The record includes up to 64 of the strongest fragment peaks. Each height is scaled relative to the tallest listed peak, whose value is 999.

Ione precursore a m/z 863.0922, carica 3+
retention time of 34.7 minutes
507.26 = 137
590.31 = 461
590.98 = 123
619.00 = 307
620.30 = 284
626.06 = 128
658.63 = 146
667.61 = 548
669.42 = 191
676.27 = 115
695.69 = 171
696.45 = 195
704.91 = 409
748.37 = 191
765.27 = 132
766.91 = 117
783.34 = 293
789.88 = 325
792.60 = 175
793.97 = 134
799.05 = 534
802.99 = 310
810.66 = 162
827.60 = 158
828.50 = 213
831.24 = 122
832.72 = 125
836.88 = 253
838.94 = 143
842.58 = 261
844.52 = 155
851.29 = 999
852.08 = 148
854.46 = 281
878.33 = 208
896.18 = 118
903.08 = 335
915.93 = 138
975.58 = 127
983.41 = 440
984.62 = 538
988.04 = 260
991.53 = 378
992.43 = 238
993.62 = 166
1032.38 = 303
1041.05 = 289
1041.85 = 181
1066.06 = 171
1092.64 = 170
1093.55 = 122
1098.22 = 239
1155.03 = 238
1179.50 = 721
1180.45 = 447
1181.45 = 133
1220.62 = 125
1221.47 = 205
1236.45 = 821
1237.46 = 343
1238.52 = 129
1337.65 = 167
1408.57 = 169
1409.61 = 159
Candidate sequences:
1. SKADEAYLITGTTGPVEAYLNMDK: very strong
Precursor mass error: +0.9 ppm
Backbone bonds with an ion: 13 of 23
Precursor neutral mass: 2586.255 Da
Order not shown by the fragments: S1-Y7, G11-T12, P15-V16, M22-K24
Assignments: y4+ at 507.26, y10++ at 590.31, y11++ at 619.00, y5+ at 620.30, b12++ at 626.06, y12++ at 669.42, b13++ at 676.27, b14++ at 704.91, y14++ or b7-NH3+ at 748.37, b7+ at 765.27, y6+ at 783.34, b16-H2O++ at 793.97, y15++ at 799.05, b16++ at 802.99, y7+ at 854.46, b8+ at 878.33, b18++ at 903.08, b19-H2O++ at 975.58, y8+ at 983.41, b19++ at 984.62, b9+ at 991.53, b9+ 13C at 992.43, b20++ at 1041.05, b10+ at 1092.64, b21++ at 1098.22, y10+ at 1179.50, y10+ 13C at 1180.45, y11+ at 1236.45, y11+ 13C at 1237.46, y12+ at 1337.65, b14+ at 1408.57, b14+ 13C at 1409.61

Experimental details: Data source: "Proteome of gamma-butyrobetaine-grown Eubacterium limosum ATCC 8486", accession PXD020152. Species: Eubacterium limosum. Conditions of this sample: strain: ATCC 8486; genome: CP019962.1; material: cells; treatment: gamma-butyrobetaine as growth substrate; dose: 50 mM; medium: defined anaerobic low salt medium. Protease used: trypsin. Acquisition instrument: Orbitrap Fusion. Low-resolution MS/MS; allow 0.5 m/z on fragment masses.